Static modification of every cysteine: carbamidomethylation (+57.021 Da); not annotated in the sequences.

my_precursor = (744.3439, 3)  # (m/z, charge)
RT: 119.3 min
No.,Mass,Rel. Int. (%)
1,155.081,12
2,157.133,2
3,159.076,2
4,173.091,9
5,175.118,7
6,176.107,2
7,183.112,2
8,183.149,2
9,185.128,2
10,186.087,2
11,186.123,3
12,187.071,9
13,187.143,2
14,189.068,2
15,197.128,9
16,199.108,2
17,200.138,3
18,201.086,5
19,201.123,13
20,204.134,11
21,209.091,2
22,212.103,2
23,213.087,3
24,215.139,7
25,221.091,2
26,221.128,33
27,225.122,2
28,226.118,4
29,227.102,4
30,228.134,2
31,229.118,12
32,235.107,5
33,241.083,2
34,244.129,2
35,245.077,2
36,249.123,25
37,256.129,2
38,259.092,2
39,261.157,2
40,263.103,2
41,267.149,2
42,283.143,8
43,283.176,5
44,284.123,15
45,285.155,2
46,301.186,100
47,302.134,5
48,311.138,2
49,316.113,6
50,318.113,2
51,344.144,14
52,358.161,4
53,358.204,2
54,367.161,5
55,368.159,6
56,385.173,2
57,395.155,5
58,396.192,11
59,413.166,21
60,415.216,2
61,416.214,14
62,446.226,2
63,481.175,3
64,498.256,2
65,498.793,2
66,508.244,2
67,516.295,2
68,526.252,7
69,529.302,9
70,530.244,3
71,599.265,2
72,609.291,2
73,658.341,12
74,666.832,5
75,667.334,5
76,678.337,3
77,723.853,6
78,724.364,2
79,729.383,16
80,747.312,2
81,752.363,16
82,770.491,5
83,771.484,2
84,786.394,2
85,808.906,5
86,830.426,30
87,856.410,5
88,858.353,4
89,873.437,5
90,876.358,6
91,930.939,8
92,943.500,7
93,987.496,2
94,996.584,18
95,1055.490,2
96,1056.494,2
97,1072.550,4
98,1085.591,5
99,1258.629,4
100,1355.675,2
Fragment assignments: 204.134 -> y2 +GK, 301.186 -> y3 +P, 416.214 -> y4 +D, 529.302 -> y5 +I, 658.341 -> y6 +E, 729.383 -> y7 +A, 830.426 -> y8 +T, 943.500 -> y9 +I, 1072.550 -> y10 +E, 1258.629 -> y12 +GE, 1355.675 -> y13 +P, 678.337 -> y13(2+), 249.123 -> b2 +TF, 396.192 -> b3 +F, 747.312 -> b6 +YGM, 876.358 -> b7 +E, 186.123 -> y2-H2O, 283.176 -> y3-H2O, 1056.494 -> y19-H2O(2+), 858.353 -> b7-H2O, 221.128 -> a2, 155.081 -> int PG, 159.076 -> int GE-CO, 173.091 -> int TA, 187.071 -> int GE, 187.143 -> int IT-CO, 189.068 -> int GM, 197.128 -> int IT-H2O, 199.108 -> int EP-CO, 201.086 -> int AE, 201.123 -> int ID-CO, 209.091 -> int EP-H2O, 213.087 -> int DP, 215.139 -> int IT, 221.091 -> int YG, 227.102 -> int EP, 229.118 -> int ID, 241.083 -> int EE-H2O, 259.092 -> int EE, 283.143 -> int FY-CO, 284.123 -> int EPG, 302.134 -> int TAE, 311.138 -> int FY, 316.113 -> int GEE, 318.113 -> int GME, 358.161 -> int EID, 368.159 -> int FYG, 413.166 -> int EPGE, 415.216 -> int EITA, 481.175 -> int YGME, 526.252 -> int PGEEI
Leading candidate: TFFYGMEPGEEITAEIDPGK
Chance of being right: 99%
Calculated monoisotopic mass: 2230.0140 Da
Precursor mass error: -1.9 ppm
Matched intensity: 72%
Bond coverage: 14 of 19
From protein: Pyruvate carboxylase (pyc, Q5LU87)
Position in protein: 1004-1023
Measured neutral mass: 2230.010 Da

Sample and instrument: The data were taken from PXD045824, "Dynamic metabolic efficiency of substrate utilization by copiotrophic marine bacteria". The study covers Alteromonas macleodii and Ruegeria pomeroyi DSS-3. The sample: strain: DSS-3; material: cells; medium: acetate. Enzyme: trypsin. Instrument for these spectra: Orbitrap Fusion.